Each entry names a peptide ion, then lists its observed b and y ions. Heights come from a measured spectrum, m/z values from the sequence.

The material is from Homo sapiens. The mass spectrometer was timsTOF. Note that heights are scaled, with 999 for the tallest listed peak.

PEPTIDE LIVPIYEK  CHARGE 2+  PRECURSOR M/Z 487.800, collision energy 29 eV
#1 m/z=861.508; RelativeIntensity=145; ion=y_7
#2 m/z=748.424; RelativeIntensity=857; ion=y_6
#3 m/z=649.356; RelativeIntensity=999; ion=y_5
#4 m/z=552.303; RelativeIntensity=334; ion=y_4
#5 m/z=439.219; RelativeIntensity=195; ion=y_3
#6 m/z=326.244; RelativeIntensity=94; ion=b_3
#7 m/z=276.155; RelativeIntensity=84; ion=y_2
#8 m/z=227.175; RelativeIntensity=180; ion=b_2

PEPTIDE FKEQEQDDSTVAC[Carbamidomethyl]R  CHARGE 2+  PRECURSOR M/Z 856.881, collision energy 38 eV
#1 m/z=1437.591; RelativeIntensity=268; ion=y_12
#2 m/z=1378.612; RelativeIntensity=241; ion=b_12
#3 m/z=1308.548; RelativeIntensity=687; ion=y_11
#4 m/z=1307.575; RelativeIntensity=714; ion=b_11
#5 m/z=1180.490; RelativeIntensity=410; ion=y_10
#6 m/z=1051.447; RelativeIntensity=366; ion=y_9
#7 m/z=1020.427; RelativeIntensity=687; ion=b_8
#8 m/z=923.389; RelativeIntensity=348; ion=y_8
#9 m/z=808.362; RelativeIntensity=919; ion=y_7
#10 m/z=790.373; RelativeIntensity=892; ion=b_6
#11 m/z=693.335; RelativeIntensity=999; ion=y_6
#12 m/z=662.314; RelativeIntensity=830; ion=b_5
#13 m/z=606.303; RelativeIntensity=740; ion=y_5
#14 m/z=505.255; RelativeIntensity=678; ion=y_4
#15 m/z=406.187; RelativeIntensity=508; ion=y_3
#16 m/z=405.213; RelativeIntensity=277; ion=b_3
#17 m/z=335.150; RelativeIntensity=687; ion=y_2

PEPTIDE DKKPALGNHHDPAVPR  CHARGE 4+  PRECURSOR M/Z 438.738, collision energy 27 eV
#1 m/z=791.416; RelativeIntensity=608; ion=y_7
#2 m/z=710.420; RelativeIntensity=369; ion=b_7
#3 m/z=691.352; RelativeIntensity=427; ion=b_13++
#4 m/z=654.357; RelativeIntensity=500; ion=y_6
#5 m/z=607.307; RelativeIntensity=970; ion=b_11++
#6 m/z=550.273; RelativeIntensity=666; ion=y_10++
#7 m/z=540.314; RelativeIntensity=594; ion=b_5
#8 m/z=539.330; RelativeIntensity=984; ion=y_5
#9 m/z=469.277; RelativeIntensity=999; ion=b_4
#10 m/z=442.277; RelativeIntensity=514; ion=y_4
#11 m/z=372.224; RelativeIntensity=760; ion=b_3
#12 m/z=371.240; RelativeIntensity=753; ion=y_3
#13 m/z=272.172; RelativeIntensity=948; ion=y_2
#14 m/z=244.129; RelativeIntensity=492; ion=b_2